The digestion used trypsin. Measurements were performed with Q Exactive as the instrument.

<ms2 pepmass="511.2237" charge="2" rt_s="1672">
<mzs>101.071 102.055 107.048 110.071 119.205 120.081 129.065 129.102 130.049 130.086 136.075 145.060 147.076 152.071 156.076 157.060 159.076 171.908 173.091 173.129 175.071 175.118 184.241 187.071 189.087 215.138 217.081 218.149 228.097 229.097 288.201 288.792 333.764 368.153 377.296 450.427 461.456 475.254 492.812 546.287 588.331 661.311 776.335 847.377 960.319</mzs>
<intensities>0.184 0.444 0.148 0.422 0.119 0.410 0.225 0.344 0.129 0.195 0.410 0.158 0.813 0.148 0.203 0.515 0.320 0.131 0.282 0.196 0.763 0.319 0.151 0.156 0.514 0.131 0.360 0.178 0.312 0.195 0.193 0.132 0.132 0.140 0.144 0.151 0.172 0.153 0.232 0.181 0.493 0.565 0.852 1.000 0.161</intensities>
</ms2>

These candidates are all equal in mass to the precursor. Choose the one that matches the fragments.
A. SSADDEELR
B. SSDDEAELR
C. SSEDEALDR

The answer is A, SSADDEELR. Matched b and y fragment ions: 7 for A, 4 for B and 3 for C.

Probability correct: 0.99
What each peak is: imm. E (102.055), a2 (147.076), b2-H2O (157.060), internal SA (159.076), b2 (175.071), y1 (175.118), internal AD (187.071), b3-H2O (228.097), y2 (288.201), y4 (546.287), y5 (661.311), y6 (776.335), y7 (847.377)